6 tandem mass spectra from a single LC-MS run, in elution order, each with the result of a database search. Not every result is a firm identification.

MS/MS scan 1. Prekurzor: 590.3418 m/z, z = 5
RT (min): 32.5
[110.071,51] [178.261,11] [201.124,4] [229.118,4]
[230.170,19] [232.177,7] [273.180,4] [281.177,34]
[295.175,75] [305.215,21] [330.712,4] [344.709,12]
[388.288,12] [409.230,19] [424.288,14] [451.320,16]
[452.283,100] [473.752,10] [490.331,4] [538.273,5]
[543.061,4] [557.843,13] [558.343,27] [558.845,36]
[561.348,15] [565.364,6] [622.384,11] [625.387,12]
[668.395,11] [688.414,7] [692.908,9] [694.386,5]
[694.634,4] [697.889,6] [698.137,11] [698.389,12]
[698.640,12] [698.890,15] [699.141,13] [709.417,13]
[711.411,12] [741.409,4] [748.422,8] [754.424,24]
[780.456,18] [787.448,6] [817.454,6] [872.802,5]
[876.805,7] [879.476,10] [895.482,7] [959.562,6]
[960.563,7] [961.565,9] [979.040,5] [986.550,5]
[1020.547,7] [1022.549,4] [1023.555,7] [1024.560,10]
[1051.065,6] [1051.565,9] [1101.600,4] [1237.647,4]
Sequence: not identified

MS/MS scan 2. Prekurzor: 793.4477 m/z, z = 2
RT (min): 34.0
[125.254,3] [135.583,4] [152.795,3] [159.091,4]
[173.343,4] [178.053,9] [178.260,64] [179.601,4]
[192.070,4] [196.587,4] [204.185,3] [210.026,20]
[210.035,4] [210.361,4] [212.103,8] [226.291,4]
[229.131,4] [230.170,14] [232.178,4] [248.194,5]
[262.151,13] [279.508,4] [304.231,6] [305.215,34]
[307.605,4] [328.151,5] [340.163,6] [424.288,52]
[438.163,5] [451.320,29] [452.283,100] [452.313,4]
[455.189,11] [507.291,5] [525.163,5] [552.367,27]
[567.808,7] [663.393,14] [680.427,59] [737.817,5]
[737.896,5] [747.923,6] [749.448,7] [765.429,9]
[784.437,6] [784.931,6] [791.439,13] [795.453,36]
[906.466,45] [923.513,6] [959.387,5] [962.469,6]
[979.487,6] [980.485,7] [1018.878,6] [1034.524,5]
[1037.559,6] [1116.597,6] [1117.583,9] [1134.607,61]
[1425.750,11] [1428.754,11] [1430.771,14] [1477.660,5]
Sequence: [+304.2071]-NC[+57.0215]VLDQTK[+304.2071]
How sure: 0.50
Not ruled out: something unlisted [0.50]
Peaks accounted for: {"451.32": "y1", "552.37": "y2", "680.43": "y3", "795.45": "y4", "791.44": "b4", "906.47": "b5", "1034.52": "b6", "663.39": "y3-NH3", "784.44": "prec-H2O 2+", "784.93": "prec-NH3 2+", "305.22": "tag ion"}

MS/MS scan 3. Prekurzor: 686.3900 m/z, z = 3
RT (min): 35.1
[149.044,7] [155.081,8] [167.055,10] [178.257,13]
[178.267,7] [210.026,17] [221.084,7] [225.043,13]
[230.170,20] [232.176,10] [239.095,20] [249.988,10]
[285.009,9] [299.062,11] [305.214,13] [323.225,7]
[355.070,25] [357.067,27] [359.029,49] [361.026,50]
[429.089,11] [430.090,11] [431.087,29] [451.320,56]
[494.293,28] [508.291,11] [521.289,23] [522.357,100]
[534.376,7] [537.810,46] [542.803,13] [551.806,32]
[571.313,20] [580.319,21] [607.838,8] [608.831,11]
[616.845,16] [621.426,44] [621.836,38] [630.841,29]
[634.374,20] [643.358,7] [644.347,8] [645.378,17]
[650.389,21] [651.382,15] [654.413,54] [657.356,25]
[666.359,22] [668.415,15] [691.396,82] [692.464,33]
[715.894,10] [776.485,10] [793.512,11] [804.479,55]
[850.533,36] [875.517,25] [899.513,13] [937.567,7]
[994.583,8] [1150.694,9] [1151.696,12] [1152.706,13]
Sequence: not identified

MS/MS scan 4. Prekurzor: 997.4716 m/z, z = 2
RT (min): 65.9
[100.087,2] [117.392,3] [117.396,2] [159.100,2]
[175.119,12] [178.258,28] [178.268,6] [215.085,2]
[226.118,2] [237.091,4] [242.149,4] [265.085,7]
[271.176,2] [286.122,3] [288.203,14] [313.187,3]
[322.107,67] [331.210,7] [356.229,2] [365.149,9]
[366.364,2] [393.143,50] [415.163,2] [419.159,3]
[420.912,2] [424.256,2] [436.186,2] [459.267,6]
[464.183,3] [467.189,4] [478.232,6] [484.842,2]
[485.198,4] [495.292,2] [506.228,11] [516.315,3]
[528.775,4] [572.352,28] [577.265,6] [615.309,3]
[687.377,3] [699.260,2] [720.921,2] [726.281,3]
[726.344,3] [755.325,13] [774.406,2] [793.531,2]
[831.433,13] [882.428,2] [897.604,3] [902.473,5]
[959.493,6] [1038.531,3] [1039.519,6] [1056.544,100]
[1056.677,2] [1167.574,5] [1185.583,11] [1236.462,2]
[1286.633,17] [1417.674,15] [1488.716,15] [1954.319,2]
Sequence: unassigned

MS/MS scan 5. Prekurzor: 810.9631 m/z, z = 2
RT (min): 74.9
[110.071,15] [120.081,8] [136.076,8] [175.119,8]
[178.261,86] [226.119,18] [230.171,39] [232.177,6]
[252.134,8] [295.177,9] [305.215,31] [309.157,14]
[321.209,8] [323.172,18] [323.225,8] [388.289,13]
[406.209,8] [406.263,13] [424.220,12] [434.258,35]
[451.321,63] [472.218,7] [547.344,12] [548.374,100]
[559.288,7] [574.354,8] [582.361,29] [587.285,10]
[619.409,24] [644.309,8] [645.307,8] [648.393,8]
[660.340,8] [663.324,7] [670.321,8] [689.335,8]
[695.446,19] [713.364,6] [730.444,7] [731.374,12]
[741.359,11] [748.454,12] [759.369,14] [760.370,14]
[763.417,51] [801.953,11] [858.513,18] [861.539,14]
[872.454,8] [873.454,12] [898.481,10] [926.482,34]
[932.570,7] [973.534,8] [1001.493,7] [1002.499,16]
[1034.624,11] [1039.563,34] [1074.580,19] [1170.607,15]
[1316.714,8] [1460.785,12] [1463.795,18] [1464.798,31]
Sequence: [+304.2071]-LETDFM[+15.9949]IK[+304.2071]
How sure: 0.45
Not ruled out: something unlisted [0.55]
Peaks accounted for: {"451.32": "y1", "858.51": "y4", "973.53": "y5", "1074.58": "y6", "547.34": "b2", "648.39": "b3", "763.42": "b4", "1170.61": "b7", "801.95": "prec-H2O 2+", "120.08": "imm. F", "305.22": "tag ion"}

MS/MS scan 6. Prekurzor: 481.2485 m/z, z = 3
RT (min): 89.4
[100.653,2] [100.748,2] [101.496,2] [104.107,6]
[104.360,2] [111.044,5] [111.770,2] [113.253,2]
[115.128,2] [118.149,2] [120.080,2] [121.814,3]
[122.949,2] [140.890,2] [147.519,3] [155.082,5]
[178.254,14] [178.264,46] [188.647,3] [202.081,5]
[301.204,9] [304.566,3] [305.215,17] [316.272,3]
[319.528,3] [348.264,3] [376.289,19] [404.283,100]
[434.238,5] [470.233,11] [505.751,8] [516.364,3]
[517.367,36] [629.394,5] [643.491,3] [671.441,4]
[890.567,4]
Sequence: unassigned

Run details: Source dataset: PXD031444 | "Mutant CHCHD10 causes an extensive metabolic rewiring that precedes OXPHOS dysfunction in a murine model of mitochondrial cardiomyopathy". Source organism: Mus musculus. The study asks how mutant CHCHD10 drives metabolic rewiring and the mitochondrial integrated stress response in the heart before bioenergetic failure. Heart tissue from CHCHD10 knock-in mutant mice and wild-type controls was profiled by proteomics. Conditions of this sample: material: heart. Protease: trypsin. Mass spectrometer Orbitrap Fusion Lumos, fragmentation HCD.